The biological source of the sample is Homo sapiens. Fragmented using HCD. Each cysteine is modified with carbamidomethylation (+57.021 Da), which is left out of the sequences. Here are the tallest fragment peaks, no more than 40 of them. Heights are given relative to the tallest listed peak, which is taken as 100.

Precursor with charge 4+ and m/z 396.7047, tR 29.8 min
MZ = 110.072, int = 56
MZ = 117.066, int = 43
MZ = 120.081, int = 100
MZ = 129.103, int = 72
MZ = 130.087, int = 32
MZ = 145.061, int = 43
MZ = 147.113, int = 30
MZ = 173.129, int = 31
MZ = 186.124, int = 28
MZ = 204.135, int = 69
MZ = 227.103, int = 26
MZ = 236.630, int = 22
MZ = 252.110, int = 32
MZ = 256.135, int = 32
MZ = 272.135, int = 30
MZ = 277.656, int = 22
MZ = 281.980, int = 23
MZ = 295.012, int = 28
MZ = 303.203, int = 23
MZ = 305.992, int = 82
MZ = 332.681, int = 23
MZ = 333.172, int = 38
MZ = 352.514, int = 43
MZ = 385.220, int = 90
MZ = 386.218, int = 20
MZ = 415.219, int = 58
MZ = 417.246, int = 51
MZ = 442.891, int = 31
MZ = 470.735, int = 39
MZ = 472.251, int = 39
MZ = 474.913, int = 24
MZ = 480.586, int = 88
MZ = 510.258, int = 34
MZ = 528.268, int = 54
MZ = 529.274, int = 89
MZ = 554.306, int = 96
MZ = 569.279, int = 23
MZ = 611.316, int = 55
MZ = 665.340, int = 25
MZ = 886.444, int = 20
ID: GSLRDPEFQHNVGK (0.99)
Precursor mass error: +2.8 ppm
Bonds covered: 9 of 13
Organism: Homo sapiens
Fragment annotation:
110.072,imm(H)
117.066,a2
120.081,imm(F)
129.103,y1-18
130.087,y1-17
145.061,b2
147.113,y1
186.124,y2-18
204.135,y2
227.103,internal-PE
252.110,internal-HN
256.135,b5-18^2
272.135,internal-RD
277.656,y5^2
303.203,y3
333.172,y6-17^2
352.514,y9^3
385.220,internal-LRD
415.219,y7^2
417.246,y4
442.891,y11^3
470.735,y8-18^2
472.251,internal-SLRD
480.586,y12^3
528.268,y9^2
529.274,b5
554.306,y5
665.340,y6-17